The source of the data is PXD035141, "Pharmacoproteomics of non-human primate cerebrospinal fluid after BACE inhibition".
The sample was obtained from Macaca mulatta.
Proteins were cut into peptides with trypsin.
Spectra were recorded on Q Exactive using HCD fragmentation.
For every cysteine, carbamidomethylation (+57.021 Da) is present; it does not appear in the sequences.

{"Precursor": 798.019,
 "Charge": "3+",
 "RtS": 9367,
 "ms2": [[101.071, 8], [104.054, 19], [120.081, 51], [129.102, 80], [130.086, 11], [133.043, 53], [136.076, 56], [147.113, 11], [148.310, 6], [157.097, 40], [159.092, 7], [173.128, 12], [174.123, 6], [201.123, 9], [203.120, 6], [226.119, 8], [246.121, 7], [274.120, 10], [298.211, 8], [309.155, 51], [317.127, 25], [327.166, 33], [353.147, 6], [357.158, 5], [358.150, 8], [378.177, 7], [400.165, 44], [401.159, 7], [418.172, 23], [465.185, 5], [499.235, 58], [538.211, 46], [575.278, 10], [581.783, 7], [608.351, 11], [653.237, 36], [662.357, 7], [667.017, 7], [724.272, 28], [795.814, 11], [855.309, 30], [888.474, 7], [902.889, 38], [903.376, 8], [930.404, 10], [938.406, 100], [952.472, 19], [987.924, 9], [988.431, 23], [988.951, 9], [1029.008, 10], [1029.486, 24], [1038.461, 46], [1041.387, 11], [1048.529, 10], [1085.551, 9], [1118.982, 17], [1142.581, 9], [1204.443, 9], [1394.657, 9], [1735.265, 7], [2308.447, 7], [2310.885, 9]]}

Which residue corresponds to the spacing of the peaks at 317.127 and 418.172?
The separation is 101.045, consistent with threonine (T) at residue mass 101.048.

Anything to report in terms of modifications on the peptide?
The answer is yes: carbamylation on the N-terminus.

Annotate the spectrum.
* 104.054 = imm(M)
* 129.102 = a(1)+
* 130.086 = y(1)-NH3+
* 133.043 = imm(C(cam))
* 136.076 = imm(Y)
* 147.113 = y(1)+
* 157.097 = b(1)+
* 201.123 = y(2)-NH3+
* 317.127 = b(2)+
* 378.177 = y(3)+
* 400.165 = b(3)-H2O+
* 418.172 = b(3)+
* 499.235 = b(4)-H2O+
* 538.211 = y(4)+
* 653.237 = y(5)+
* 724.272 = y(6)+
* 795.814 = y(13)++
* 855.309 = y(7)+
* 902.889 = y(15)++
* 938.406 = y(16)++
* 987.924 = y(17)++
* 1038.461 = y(18)++
* 1041.387 = y(9)+
* 1204.443 = y(10)+

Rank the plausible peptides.
(+43.01)-LCTVATLRETYGEMADCCAK
Reliability: 0.90
Other candidates: -

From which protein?
Albumin (ALB, Q28522), residues 90 to 109 (shared; other genes: 2).

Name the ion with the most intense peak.
The m/z 938.406 peak is y(16)++, meaning the last 16 residues (ATLRETYGEMADCCAK), charge 2+.

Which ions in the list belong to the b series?
b1, b2 and b3.